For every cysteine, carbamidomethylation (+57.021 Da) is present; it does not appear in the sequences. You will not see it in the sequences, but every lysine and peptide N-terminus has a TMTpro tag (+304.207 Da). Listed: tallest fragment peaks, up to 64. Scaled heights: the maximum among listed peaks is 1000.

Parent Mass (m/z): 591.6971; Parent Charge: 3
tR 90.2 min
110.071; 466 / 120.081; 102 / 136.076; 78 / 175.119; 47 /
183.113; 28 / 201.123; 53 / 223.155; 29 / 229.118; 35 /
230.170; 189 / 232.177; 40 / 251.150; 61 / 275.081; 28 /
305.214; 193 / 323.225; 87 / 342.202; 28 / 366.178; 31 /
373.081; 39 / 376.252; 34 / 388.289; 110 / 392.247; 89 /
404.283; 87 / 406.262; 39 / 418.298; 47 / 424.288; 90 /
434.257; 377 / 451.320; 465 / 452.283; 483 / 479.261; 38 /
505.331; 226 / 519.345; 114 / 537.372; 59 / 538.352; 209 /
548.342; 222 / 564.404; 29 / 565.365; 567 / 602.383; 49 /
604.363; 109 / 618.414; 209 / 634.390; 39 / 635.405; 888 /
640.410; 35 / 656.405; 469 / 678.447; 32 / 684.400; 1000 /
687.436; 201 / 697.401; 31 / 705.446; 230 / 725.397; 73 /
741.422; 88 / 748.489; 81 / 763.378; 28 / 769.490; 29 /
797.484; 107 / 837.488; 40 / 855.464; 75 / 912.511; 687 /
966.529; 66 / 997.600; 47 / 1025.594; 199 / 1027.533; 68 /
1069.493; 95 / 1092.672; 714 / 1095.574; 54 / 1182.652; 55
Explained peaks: y1 at 451.320, y2 at 538.352, y3 at 635.405, y4 at 748.489, b1 at 434.257, b3 at 684.400, b4 at 797.484, b5 at 912.511, b6 at 1025.594, a1 at 406.262, a2 at 519.345, a3 at 656.405, a4 at 769.490, a6 at 997.600, int IN[+0.9840]-28 at 201.123, int LH-28 at 223.155, int IN[+0.9840] at 229.118, int LH at 251.150, int IN[+0.9840]L at 342.202, int HIN[+0.9840] at 366.178, int LHIN[+0.9840] at 479.261, imm(H) at 110.071, tag ion at 305.214
Interpretation: ELHIN[+0.9840]LIPSK
Confidence: 99%
Modified residues: deamidation on N5
Calculated monoisotopic mass: 1772.0693 Da
Mass error: +0.1 ppm
Explained intensity: 53%
Bond coverage: 8 of 9
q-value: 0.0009
Protein match: Heat shock protein HSP 90-alpha (Hsp90aa1, P07901)
Position in protein: 75-84
Observed mass: 1772.069 Da

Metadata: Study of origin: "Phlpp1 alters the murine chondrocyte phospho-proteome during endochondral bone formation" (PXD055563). This one is from Mus musculus. Experimental condition: material: chondrocytes; extract: total protein (unenriched); fraction: 08. Digestion was done with trypsin. Acquisition was done on Orbitrap Fusion Lumos.